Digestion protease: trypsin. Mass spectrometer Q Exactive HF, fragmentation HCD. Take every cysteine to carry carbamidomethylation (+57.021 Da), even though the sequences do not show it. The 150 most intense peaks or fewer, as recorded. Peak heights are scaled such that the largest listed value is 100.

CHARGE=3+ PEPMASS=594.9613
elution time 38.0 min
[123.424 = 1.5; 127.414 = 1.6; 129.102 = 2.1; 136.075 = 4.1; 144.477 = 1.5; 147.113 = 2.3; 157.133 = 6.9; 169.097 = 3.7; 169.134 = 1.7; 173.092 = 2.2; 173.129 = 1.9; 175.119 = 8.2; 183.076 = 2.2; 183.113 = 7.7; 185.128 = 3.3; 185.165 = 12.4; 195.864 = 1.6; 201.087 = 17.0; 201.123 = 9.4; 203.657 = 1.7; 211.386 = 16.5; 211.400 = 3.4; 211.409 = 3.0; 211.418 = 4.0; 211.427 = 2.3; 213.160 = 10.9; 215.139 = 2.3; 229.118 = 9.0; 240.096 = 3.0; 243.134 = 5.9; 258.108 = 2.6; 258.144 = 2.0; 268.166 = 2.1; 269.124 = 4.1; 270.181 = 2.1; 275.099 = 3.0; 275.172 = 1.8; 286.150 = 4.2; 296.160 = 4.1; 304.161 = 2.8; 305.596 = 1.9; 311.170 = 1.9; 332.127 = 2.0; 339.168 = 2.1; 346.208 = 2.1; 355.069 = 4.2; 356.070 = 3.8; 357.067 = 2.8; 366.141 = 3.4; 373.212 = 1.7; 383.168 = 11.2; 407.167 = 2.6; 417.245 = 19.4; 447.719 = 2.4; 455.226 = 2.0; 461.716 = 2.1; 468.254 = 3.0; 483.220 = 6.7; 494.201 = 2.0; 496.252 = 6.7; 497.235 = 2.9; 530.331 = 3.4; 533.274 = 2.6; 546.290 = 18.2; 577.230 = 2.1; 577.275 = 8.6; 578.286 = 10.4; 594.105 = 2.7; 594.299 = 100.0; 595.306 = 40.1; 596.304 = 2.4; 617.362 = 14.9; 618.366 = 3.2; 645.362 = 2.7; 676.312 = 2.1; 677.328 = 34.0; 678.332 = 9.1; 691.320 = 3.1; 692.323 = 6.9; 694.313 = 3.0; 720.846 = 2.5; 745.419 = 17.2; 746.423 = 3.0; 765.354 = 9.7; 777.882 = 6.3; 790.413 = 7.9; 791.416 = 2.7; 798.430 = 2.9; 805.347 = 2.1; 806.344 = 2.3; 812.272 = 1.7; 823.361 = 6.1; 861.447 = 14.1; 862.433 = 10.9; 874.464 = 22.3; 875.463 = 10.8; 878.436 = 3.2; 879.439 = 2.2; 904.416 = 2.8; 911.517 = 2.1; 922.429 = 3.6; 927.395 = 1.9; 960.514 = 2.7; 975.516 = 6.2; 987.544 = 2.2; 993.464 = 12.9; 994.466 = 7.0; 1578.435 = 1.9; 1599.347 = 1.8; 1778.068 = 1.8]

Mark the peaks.
  147.113 y1+
  275.172 y2+
  346.208 y3+
  417.245 y4+
  546.290 y5+
  677.328 y6+
  339.168 y6++
  790.413 y7+
  861.447 y8+
  960.514 y9+
  777.882 y15++
  229.118 b2+
  823.361 b8+
  922.429 b9+
  461.716 b9++
  993.464 b10+
  497.235 b10++
  129.102 y1-H2O+
  258.144 y2-NH3+
  720.846 y14-NH3++
  805.347 b8-H2O+
  904.416 b9-H2O+
  201.123 a2+
  332.127 internal-MEA
  407.167 internal-DPGH
  494.201 internal-PGHDS
  678.332 y6+ iso1
  791.416 y7+ iso1
  994.466 b10+ iso1

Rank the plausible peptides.
LDPGHDSTVAIMEAAQK
Confidence: confident
Alternatives: -
Likely co-fragmented peptide: EAIEQSILER/2 at m/z 594.32, with y1+ 175.119, b2+ 201.087, y2+ 304.161, y4+ 530.331, y5+ 617.362, y6+ 745.419, y7+ 874.464, y8+ 987.544